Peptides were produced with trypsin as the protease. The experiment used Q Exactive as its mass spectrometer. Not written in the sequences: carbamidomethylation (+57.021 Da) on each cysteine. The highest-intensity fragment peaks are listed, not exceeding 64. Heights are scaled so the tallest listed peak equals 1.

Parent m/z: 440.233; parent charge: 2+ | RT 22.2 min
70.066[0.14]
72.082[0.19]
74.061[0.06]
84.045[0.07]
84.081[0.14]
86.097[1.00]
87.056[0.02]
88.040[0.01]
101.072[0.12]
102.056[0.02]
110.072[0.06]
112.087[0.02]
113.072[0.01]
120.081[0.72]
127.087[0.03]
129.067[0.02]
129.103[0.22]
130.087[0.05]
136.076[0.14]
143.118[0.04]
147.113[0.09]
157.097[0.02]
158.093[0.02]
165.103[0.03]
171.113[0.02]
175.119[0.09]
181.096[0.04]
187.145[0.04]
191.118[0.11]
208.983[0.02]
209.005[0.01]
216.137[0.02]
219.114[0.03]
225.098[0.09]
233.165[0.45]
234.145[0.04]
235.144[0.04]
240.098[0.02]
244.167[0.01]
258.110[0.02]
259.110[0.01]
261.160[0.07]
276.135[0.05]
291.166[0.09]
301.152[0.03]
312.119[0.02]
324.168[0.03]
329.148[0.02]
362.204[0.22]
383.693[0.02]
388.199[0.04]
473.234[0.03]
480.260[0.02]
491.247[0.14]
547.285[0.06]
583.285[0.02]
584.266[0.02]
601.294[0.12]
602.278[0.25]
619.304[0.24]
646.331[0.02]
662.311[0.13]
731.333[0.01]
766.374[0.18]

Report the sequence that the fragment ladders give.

Precursor: m/z 440.233; charge: 2+; neutral mass: 878.451 Da.

y series | from C-terminus | start H2O + H+ (19.018):
y1 147.113: +128.095 = K
y2 234.145: +87.032 = S
y3 291.166: +57.021 = G
y4 362.204: +71.038 = A
y5 491.247: +129.043 = E
y6 619.304: +128.057 = Q
y7 766.374: +147.070 = F
Difference between MH+ and the last y ion: 113.08 = L/I

matched_peptide = LFQEAGSK; calculated_mass = 878.450 Da. The mass differences alone cannot distinguish L from I.

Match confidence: 99%
Annotation: 84.05 (imm(E-18)) | 84.08 (imm(K-17)) | 86.10 (imm(L/I)) | 101.07 (imm(Q)) | 102.06 (imm(E)) | 120.08 (imm(F)) | 129.07 (internal AG) | 129.10 (y1-18) | 130.09 (y1-17) | 147.11 (y1) | 216.14 (y2-18) | 233.17 (a2) | 234.15 (y2) | 240.10 (internal QE-18) | 258.11 (internal QE) | 261.16 (b2) | 276.14 (internal FQ) | 291.17 (y3) | 301.15 (y6-18^2) | 329.15 (internal QEA) | 362.20 (y4) | 383.69 (y7^2) | 473.23 (y5-18) | 491.25 (y5) | 601.29 (y6-18) | 602.28 (y6-17) | 619.30 (y6) | 766.37 (y7)